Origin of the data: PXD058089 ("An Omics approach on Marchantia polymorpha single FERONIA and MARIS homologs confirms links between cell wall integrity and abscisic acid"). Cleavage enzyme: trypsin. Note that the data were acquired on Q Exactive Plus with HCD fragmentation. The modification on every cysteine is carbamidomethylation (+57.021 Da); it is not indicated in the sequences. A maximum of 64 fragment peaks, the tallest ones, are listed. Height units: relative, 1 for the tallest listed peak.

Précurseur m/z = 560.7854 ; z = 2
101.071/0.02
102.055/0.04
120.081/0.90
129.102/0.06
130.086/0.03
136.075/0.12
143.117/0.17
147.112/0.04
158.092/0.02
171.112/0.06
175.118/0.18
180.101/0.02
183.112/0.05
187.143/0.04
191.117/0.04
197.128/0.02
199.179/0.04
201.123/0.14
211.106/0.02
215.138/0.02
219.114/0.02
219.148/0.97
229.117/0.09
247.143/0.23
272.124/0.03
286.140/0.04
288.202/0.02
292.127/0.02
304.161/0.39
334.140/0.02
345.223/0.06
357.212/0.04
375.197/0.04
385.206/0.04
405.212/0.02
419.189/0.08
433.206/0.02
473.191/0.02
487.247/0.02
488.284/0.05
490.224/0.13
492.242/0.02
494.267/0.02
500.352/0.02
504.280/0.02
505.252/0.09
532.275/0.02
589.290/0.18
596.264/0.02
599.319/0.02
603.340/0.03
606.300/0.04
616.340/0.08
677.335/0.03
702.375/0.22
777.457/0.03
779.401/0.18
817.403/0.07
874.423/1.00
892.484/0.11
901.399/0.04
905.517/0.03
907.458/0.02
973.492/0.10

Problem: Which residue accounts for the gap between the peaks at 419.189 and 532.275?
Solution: Gap of 113.086 observed, consistent with residue mass 113.084 for leucine or isoleucine (L/I).

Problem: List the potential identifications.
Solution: FVGDLVADER
Estimated confidence: firm
Next best: none in contention

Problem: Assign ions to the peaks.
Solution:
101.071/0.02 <unknown>
102.055/0.04 <imm(E)>
120.081/0.90 <imm(F)>
129.102/0.06 <unknown>
130.086/0.03 <unknown>
136.075/0.12 <unknown>
143.117/0.17 <internal VA-28>
147.112/0.04 <unknown>
158.092/0.02 <y1-17>
171.112/0.06 <internal VA>
175.118/0.18 <y1>
180.101/0.02 <unknown>
183.112/0.05 <unknown>
187.143/0.04 <unknown>
191.117/0.04 <unknown>
197.128/0.02 <unknown>
199.179/0.04 <unknown>
201.123/0.14 <internal DL-28>
211.106/0.02 <unknown>
215.138/0.02 <unknown>
219.114/0.02 <unknown>
219.148/0.97 <a2>
229.117/0.09 <internal DL>
247.143/0.23 <b2>
272.124/0.03 <internal VGD>
286.140/0.04 <y5-18^2+>
288.202/0.02 <unknown>
292.127/0.02 <unknown>
304.161/0.39 <b3>
334.140/0.02 <unknown>
345.223/0.06 <unknown>
357.212/0.04 <unknown>
375.197/0.04 <unknown>
385.206/0.04 <internal VGDL>
405.212/0.02 <unknown>
419.189/0.08 <b4>
433.206/0.02 <unknown>
473.191/0.02 <y4-17>
487.247/0.02 <y9^2+>
488.284/0.05 <unknown>
490.224/0.13 <y4>
492.242/0.02 <unknown>
494.267/0.02 <unknown>
500.352/0.02 <unknown>
504.280/0.02 <a5>
505.252/0.09 <unknown>
532.275/0.02 <b5>
589.290/0.18 <y5>
596.264/0.02 <unknown>
599.319/0.02 <unknown>
603.340/0.03 <unknown>
606.300/0.04 <unknown>
616.340/0.08 <unknown>
677.335/0.03 <unknown>
702.375/0.22 <b7>
777.457/0.03 <unknown>
779.401/0.18 <unknown>
817.403/0.07 <b8>
874.423/1.00 <y8>
892.484/0.11 <unknown>
901.399/0.04 <unknown>
905.517/0.03 <unknown>
907.458/0.02 <unknown>
973.492/0.10 <y9>

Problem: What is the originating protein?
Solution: L-2-hydroxyglutarate dehydrogenase, mitochondrial (Mp_4g11370, A0AAF6B8S5), residues 616 to 625; number of other genes with the same peptide: 1.

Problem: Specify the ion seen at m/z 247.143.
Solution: Ion b2 is the peak at m/z 247.143: the first 2 residues (FV), charge 1+.